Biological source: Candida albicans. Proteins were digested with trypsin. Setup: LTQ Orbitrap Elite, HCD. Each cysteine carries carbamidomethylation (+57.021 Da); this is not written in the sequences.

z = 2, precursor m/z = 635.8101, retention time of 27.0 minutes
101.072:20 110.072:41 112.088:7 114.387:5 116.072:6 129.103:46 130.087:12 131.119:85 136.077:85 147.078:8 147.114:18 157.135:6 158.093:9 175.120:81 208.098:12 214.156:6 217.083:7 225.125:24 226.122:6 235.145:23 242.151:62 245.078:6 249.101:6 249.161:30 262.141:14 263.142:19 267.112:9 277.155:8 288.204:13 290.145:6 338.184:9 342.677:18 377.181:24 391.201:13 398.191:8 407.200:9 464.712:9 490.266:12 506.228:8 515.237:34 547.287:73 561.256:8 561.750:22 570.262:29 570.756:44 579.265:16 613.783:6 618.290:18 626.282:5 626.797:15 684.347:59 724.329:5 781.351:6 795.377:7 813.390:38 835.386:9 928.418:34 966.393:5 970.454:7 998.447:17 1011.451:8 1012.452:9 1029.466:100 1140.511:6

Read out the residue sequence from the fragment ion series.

Precursor m/z 635.8101 at 2+ works out to 1269.606 Da neutral mass.

y series read C-terminus first; origin at water plus a proton (19.018):
y1 175.120: +156.102 = R
y2 290.145: +115.025 = D
y3 377.181: +87.036 = S
y4 490.266: +113.085 = L/I
y5 547.287: +57.021 = G
y6 684.347: +137.060 = H
y7 813.390: +129.043 = E
y8 928.418: +115.028 = D
y9 1029.466: +101.048 = T
From the last y ion to the intact peptide (MH+): 241.15 = a gap that fits L/I + Q (order open)

Beginning at a proton (1.007), read the b ions from the N-terminus:
b2 242.151: +241.144 = a gap that fits L/I + Q (order open)
b 724.329: +482.178 = a gap that this step does not resolve
b 781.351: +57.022 = G

Combined: [241.144 Da]TDEHGLSDR. These steps give only the mass of each gap. Any L could be I.

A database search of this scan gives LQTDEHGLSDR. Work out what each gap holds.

241.144 Da is LQ, whose residues add up to 241.143.
Its calculated mass is 1269.595 Da, and the precursor gives 1269.606.

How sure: near certain
Peak identities: 101.072 is imm(Q); 110.072 is imm(H); 112.088 is imm(R-NH3); 158.093 is y1-NH3+; 175.120 is y1+; 214.156 is a2+; 217.083 is internal-TD; 225.125 is b2-NH3+; 242.151 is b2+; 245.078 is internal-DE; 249.101 is internal-EH-H2O; 267.112 is internal-EH; 290.145 is y2+; 342.677 is y6++; 377.181 is y3+; 398.191 is y7-H2O++; 407.200 is y7++; 464.712 is y8++; 490.266 is y4+; 506.228 is y9-H2O++; 515.237 is y9++; 547.287 is y5+; 570.262 is y10-H2O++; 570.756 is y10-NH3++; 579.265 is y10++; 626.797 is precursor-H2O++; 684.347 is y6+; 724.329 is b6+; 781.351 is b7+; 795.377 is y7-H2O+; 813.390 is y7+; 928.418 is y8+; 1011.451 is y9-H2O+; 1012.452 is y9-H2O+ 13C; 1029.466 is y9+